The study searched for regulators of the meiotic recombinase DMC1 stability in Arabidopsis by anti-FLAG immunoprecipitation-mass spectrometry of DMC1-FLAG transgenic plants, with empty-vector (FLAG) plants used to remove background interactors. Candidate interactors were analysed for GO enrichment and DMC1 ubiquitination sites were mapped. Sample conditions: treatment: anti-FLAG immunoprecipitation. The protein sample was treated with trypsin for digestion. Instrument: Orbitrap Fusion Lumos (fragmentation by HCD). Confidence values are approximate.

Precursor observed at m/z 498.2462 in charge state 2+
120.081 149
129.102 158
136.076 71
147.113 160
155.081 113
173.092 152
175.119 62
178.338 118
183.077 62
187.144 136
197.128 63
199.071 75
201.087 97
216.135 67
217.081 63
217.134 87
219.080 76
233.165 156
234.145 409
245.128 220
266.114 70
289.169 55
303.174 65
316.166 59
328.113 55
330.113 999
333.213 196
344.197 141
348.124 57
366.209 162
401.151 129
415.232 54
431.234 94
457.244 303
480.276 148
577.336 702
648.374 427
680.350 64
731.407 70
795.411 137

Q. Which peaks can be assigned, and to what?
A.
b3-H2O: 330.11
y5: 577.34
y6: 648.37
y2: 234.15
PF internal: 245.13
y3: 333.21
y1: 147.11
y1-H2O: 129.10
a2: 173.09
Imm-F: 120.08
y4: 480.28
PFV internal: 344.20
y7: 795.41
b4-H2O: 401.15
b2: 201.09
PF-CO internal: 217.13
AM[Oxidation] internal: 219.08
y7-CH4SO: 731.41
y2-H2O: 216.14
b2-H2O: 183.08
APF internal: 316.17
b3: 348.12
y5 2+: 289.17
APFV internal: 415.23

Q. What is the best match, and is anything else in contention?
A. EAM[Oxidation]APFVSK
P(correct): 0.99